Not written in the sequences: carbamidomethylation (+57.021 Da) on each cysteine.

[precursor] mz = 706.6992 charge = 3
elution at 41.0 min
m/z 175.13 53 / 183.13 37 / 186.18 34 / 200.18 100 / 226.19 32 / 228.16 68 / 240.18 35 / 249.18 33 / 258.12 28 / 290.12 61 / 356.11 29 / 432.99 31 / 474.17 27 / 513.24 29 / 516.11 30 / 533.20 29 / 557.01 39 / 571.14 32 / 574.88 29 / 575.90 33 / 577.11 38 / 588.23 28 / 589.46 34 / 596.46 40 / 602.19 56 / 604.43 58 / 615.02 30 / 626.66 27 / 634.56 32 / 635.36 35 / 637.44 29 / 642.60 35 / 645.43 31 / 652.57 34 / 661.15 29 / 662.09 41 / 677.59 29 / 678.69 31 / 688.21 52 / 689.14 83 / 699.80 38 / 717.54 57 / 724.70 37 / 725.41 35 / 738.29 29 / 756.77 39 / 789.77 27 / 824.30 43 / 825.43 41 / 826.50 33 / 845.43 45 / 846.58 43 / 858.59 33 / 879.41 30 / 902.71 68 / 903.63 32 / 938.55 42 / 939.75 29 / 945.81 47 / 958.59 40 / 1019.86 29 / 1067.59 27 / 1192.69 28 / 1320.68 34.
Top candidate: NLSPEEKQAYIQLAKDDR
Certainty: 99%
Molecular formula: C91H148N26O32; Monoisotopic mass: 2117.0753 Da; Matched intensity: 36%; Backbone bonds with an ion: 12 of 17; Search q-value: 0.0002; Order not shown by the fragments: N1-L2, P4-E5, E6-K7, A9-Y10, K15-D16
Peak assignments: 175.13 y1, 200.18 a2, 228.16 b2, 290.12 y2, 513.24 a5, 533.20 y4, 588.23 y10-17^2 or y10-18^2, 602.19 y15^3, 604.43 y5, 637.44 b11^2, 661.15 y11^2, 717.54 y6, 789.77 y13^2, 845.43 y7, 902.71 y15^2, 945.81 y16^2, 958.59 y8, 1192.69 y10, 1320.68 y11

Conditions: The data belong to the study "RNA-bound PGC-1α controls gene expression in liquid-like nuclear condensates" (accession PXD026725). The sample analysed here came from Mus musculus. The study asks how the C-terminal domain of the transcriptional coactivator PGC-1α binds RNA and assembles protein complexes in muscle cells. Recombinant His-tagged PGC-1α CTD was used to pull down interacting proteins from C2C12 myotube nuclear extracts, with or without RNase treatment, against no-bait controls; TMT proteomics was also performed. Proteolysis: trypsin. Fragments were measured at unit resolution, so match them within 0.5 m/z.